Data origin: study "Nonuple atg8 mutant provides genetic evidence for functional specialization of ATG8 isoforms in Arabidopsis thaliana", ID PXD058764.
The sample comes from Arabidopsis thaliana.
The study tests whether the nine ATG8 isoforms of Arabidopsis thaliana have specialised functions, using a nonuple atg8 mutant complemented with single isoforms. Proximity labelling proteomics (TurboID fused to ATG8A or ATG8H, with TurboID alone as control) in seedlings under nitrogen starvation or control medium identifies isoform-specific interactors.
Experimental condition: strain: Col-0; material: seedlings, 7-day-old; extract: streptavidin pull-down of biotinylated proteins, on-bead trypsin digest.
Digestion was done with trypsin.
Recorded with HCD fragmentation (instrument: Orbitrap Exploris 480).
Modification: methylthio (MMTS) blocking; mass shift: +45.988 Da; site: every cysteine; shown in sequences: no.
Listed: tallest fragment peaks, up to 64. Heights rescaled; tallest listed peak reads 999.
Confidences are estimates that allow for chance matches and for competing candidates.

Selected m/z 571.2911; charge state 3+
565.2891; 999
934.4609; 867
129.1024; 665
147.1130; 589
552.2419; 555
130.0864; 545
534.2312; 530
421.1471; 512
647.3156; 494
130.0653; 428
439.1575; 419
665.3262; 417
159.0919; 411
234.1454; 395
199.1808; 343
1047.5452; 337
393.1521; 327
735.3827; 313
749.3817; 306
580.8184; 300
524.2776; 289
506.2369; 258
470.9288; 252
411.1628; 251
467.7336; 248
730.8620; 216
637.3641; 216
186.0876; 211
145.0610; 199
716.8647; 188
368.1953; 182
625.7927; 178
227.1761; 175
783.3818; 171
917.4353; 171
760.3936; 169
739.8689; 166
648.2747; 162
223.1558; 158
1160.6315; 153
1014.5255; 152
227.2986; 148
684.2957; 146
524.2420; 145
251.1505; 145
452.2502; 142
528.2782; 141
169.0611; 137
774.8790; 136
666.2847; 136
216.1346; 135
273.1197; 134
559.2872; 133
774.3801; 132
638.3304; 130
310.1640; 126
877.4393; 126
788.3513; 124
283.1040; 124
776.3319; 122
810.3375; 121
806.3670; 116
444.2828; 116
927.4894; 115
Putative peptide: EGDHIIIGQCRPLSK
Certainty: 70%
Other candidates: EGDHLIIGQCRPLSK (prob. 25%)
Mass alone cannot separate the I and L versions.
Matched peaks for the leading candidate: 565.2891 (precursor-H2O+++); 934.4609 (y8+); 129.1024 (y1-H2O+); 147.1130 (y1+); 552.2419 (b5+); 130.0864 (y1-NH3+); 534.2312 (b5-H2O+); 421.1471 (b4-H2O+); 647.3156 (b6-H2O+); 439.1575 (b4+); 665.3262 (b6+); 234.1454 (y2+); 199.1808 (int. II-CO); 1047.5452 (y9+); 749.3817 (y6+); 580.8184 (y10++); 524.2776 (y9++); 470.9288 (y12+++); 411.1628 (a4+); 467.7336 (y8++); 730.8620 (b13-H2O++); 637.3641 (y11++); 186.0876 (int. GQ); 625.7927 (b11-H2O++); 227.1761 (int. II); 783.3818 (b14++); 917.4353 (y8-NH3+); 760.3936 (b7-H2O+); 739.8689 (b13++); 223.1558 (int. HI-CO); 1160.6315 (y10+); 251.1505 (int. HI); 528.2782 (y14+++); 169.0611 (b2-H2O+); 774.8790 (b14-H2O++ iso1); 216.1346 (y2-H2O+); 774.3801 (b14-H2O++); 877.4393 (y7+); 444.2828 (y4+)